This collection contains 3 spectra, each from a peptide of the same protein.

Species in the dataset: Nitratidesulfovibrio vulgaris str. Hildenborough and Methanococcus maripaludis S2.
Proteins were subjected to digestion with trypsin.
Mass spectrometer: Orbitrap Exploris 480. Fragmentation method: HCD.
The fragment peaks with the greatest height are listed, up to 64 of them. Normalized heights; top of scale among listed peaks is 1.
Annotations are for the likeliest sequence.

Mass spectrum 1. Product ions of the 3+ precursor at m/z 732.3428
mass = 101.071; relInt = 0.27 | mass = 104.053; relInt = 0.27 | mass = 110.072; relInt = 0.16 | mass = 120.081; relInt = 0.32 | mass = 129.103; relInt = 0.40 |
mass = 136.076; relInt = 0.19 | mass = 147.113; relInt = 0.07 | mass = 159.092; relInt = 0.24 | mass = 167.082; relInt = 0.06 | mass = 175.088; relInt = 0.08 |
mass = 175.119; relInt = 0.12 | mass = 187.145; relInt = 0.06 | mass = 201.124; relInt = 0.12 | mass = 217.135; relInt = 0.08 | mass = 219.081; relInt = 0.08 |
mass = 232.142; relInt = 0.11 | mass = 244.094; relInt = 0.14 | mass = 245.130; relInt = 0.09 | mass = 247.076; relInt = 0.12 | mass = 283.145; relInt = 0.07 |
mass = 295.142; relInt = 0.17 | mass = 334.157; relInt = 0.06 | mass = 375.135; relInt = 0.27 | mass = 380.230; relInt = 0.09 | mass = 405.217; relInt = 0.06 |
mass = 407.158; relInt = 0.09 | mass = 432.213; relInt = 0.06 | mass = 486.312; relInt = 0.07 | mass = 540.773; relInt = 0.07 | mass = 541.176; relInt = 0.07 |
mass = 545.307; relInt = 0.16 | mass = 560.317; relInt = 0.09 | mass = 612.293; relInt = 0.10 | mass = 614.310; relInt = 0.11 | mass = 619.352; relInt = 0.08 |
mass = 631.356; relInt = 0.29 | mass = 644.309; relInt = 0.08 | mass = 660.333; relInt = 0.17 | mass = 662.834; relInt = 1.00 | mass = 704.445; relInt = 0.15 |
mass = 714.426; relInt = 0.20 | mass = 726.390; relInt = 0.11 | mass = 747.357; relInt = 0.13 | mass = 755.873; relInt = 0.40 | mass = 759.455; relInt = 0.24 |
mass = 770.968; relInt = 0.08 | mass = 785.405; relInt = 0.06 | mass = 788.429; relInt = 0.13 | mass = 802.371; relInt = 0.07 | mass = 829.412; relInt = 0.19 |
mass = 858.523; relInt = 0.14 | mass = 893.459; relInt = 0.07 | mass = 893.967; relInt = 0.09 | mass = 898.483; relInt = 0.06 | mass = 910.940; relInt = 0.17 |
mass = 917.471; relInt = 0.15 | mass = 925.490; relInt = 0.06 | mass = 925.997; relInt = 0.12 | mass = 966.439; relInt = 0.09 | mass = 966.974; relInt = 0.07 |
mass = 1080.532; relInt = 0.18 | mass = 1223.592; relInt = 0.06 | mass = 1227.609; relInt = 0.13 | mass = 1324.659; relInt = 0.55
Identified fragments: 662.834 -> y11^2, 1324.659 -> y11, 755.873 -> y12^2, 120.081 -> immonium F, 101.071 -> immonium Q, 375.135 -> b3, 104.053 -> immonium M, 159.092 -> immonium W, 829.412 -> y13^2, 136.076 -> immonium Y, 1080.532 -> y9, 660.333 -> y6, 910.940 -> y14^2, 545.307 -> y5, 917.471 -> y8, 244.094 -> int. DQ, 747.357 -> y12-NH3^2, 788.429 -> y7, 1227.609 -> y10, 247.076 -> b2, 175.119 -> y1, 232.142 -> y2, 614.310 -> y10^2, 407.158 -> int. DQY, 245.130 -> int. PF, 219.081 -> a2, 217.135 -> int. PF-CO, 540.773 -> y9^2, 334.157 -> int. FW
Likeliest peptide: MDQYFWPFYEKDLAEGR
Confidence: 0.99
Runners-up: none in contention

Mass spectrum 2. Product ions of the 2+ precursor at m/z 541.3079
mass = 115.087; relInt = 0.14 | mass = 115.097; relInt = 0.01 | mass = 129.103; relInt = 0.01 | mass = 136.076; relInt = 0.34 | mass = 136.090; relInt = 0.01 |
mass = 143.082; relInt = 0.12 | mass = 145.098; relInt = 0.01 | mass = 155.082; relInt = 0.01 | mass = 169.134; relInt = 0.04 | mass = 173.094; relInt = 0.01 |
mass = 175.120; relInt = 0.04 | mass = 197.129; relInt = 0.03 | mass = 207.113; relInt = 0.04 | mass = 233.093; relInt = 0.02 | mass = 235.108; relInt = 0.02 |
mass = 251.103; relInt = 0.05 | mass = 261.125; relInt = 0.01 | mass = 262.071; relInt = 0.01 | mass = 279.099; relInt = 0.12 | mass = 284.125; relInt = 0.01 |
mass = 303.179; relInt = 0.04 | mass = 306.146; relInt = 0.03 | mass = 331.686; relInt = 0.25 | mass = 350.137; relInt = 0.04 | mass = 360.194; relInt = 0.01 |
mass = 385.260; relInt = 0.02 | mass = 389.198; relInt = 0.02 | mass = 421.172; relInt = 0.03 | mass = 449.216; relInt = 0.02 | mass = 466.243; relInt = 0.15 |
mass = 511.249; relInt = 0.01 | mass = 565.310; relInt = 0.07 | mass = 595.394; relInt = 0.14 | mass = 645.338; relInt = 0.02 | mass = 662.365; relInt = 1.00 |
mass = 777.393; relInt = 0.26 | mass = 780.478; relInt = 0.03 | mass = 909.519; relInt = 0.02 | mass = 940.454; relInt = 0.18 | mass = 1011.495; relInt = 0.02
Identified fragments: 777.393 -> b8-NH3, 595.394 -> y5, 175.120 -> y1, 780.478 -> y7, 385.260 -> y3, 909.519 -> y8, 284.125 -> b3-H2O, 145.098 -> a2, 173.094 -> b2, 155.082 -> b2-H2O
Likeliest peptide: ATEGQPLPLR
Confidence: 0.99
Runners-up: none in contention

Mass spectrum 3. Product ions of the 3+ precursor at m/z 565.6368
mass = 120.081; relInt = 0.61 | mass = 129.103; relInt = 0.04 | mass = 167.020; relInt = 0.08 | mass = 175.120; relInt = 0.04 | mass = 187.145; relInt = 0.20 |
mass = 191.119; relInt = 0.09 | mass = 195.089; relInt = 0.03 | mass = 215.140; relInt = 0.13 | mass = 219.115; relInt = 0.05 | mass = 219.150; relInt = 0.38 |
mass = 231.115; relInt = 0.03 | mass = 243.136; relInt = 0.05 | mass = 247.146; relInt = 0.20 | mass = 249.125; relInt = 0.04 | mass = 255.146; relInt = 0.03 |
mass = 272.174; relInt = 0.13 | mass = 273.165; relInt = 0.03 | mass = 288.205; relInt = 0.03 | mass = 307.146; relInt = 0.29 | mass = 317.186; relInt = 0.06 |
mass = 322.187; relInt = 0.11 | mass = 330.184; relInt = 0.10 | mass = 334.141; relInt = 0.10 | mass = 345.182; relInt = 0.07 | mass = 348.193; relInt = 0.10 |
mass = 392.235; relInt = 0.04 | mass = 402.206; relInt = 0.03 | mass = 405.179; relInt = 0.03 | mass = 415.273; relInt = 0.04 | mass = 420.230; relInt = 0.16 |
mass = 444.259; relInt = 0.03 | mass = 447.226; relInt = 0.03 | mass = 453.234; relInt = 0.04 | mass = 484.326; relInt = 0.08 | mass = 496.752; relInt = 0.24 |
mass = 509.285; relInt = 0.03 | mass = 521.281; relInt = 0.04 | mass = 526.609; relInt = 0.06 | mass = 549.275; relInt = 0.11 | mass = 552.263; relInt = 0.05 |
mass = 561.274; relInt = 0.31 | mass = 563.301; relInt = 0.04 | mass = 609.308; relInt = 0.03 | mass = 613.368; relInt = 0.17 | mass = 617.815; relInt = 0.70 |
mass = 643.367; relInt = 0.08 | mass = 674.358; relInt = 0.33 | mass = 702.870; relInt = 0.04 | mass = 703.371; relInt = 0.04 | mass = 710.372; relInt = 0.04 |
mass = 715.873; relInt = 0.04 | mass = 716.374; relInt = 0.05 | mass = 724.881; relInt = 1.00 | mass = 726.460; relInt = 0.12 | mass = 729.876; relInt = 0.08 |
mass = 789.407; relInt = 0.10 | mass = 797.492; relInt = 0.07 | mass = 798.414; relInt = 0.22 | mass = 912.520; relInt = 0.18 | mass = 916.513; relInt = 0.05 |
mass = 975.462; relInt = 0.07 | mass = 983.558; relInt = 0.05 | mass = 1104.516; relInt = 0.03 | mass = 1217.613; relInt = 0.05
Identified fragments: 724.881 -> y12^2, 617.815 -> y10^2, 120.081 -> immonium F, 219.150 -> a2, 674.358 -> y11^2, 561.274 -> y9^2, 496.752 -> y8^2, 798.414 -> y13^2, 247.146 -> b2, 187.145 -> int. TI-CO, 272.174 -> y2, 215.140 -> int. TI, 322.187 -> y5^2, 789.407 -> y13-H2O^2, 330.184 -> b3-H2O, 348.193 -> b3, 643.367 -> y5, 975.462 -> y8-NH3, 243.136 -> int. LE, 716.374 -> y12-NH3^2, 552.263 -> y9-H2O^2, 715.873 -> y12-H2O^2, 249.125 -> int. FT, 453.234 -> y7^2, 175.120 -> y1, 1104.516 -> y9-NH3, 255.146 -> y2-NH3, 231.115 -> int. FT-H2O, 609.308 -> y10-NH3^2
Likeliest peptide: VFTILESFDNTRPR
Confidence: 0.99
Runners-up: none in contention

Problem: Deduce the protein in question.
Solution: Isethionate sulfite-lyase (iseG, Q727N1, Nitratidesulfovibrio vulgaris).

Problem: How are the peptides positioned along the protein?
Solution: VFTILESFDNTRPR (32-45), ATEGQPLPLR (60-69), MDQYFWPFYEKDLAEGR (317-333).

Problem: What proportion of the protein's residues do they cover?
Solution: That is 41 of 828 residues, so 5%.